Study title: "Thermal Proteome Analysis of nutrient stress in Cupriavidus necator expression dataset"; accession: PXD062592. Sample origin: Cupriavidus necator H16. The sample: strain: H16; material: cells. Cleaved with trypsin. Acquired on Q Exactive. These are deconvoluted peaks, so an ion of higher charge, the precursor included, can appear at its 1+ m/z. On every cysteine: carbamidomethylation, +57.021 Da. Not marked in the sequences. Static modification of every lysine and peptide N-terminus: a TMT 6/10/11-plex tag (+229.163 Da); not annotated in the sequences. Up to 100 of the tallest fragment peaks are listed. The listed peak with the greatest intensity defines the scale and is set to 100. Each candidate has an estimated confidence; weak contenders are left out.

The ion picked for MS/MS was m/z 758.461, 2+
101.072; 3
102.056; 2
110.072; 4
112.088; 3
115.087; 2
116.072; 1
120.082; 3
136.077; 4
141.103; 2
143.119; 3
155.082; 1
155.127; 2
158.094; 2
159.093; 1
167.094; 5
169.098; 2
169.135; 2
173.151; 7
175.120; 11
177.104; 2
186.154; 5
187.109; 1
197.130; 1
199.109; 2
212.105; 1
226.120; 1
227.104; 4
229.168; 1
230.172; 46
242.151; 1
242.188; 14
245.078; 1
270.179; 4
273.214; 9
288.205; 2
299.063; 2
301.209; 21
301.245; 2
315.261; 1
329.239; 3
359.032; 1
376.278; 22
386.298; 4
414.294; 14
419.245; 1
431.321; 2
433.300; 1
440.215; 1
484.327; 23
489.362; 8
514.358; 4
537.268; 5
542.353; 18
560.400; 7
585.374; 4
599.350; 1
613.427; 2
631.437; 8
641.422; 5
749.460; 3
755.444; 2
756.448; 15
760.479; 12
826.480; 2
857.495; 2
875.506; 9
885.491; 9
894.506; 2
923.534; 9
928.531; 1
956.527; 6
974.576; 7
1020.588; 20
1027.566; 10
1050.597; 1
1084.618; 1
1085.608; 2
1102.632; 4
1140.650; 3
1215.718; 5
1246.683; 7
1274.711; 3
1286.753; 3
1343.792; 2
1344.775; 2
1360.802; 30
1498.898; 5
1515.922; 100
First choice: ALQVDEAALK (prob. 99%)
Elemental formula: C62[13C]8H120N14[15N]2O20
Monoisotopic mass: 1514.9074 Da
Cleavages seen: 9 of 9
Order taken from the database: none
Matched peaks: 101.07 (immonium Q) | 102.06 (immonium E) | 230.17 (intact tag) | 273.21 (a(1)) | 301.21 (b(1)) | 376.28 (y(1)) | 386.30 (a(2)) | 414.29 (b(2)) | 489.36 (y(2)) | 514.36 (a(3)) | 542.35 (b(3)) | 560.40 (y(3)) | 613.43 (y(4)-H2O) | 631.44 (y(4)) | 641.42 (b(4)) | 749.46 (parent-H2O(2+)) | 756.45 (b(5)) | 760.48 (y(5)) | 857.50 (y(6)-H2O) | 875.51 (y(6)) | 885.49 (b(6)) | 928.53 (a(7)) | 956.53 (b(7)) | 974.58 (y(7)) | 1027.57 (b(8)) | 1084.62 (y(8)-H2O) | 1085.61 (y(8)-NH3) | 1102.63 (y(8)) | 1140.65 (b(9)) | 1215.72 (y(9)) | 1515.92 (parent)